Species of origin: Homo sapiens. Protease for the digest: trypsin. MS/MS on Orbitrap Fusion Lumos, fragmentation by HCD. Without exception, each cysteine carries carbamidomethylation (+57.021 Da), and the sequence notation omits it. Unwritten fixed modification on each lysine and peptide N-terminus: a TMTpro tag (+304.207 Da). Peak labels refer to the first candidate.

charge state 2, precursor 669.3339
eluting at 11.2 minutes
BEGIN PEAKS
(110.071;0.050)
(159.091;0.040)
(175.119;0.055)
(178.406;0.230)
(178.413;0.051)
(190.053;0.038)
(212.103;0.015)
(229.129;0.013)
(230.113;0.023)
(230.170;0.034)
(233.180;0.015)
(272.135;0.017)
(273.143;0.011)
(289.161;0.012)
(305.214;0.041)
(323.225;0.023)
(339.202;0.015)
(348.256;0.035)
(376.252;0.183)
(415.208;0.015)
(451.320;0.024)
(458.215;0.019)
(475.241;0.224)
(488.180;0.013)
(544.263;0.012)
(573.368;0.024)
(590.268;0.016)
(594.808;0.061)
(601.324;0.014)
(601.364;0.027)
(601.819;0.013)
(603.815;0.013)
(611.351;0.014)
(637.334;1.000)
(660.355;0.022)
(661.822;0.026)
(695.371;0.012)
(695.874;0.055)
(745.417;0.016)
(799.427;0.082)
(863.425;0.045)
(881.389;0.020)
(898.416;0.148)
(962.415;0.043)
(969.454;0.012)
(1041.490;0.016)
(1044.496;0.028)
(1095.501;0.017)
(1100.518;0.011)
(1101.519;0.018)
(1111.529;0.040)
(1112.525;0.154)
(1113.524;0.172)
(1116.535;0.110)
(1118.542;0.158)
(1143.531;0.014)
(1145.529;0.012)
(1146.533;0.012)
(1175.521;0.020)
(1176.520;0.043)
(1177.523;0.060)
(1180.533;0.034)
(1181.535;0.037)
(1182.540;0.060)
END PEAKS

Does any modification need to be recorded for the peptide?
Yes. Present: oxidation on M4.

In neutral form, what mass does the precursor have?
Subtract 1.00728 from the m/z and multiply the result by 2: 1336.653 Da.

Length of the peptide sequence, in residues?
8 residues long.

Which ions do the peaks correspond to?
637.334,precursor-CH4SO²⁺
475.241,y3
376.252,b1
898.416,y7-CH4SO
799.427,b5-CH4SO
175.119,y1
863.425,b5
962.415,y7
305.214,cleaved tag
159.091,Imm-W
348.256,a1
601.364,b3
573.368,a3
458.215,y3-NH3
272.135,y2-NH3
590.268,y4
1146.533,b7-H2O M+1
289.161,y2
1145.529,b7-H2O

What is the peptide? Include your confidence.
APQM(ox)DWNR
Conf.: confident

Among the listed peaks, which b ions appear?
b1, b3 and b5.

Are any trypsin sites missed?
Count: 0.

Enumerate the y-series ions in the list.
y1, y2, y3, y4 and y7.

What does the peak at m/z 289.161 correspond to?
The annotation at m/z 289.161 is y2, which stands for the last 2 residues (NR), charge 1+.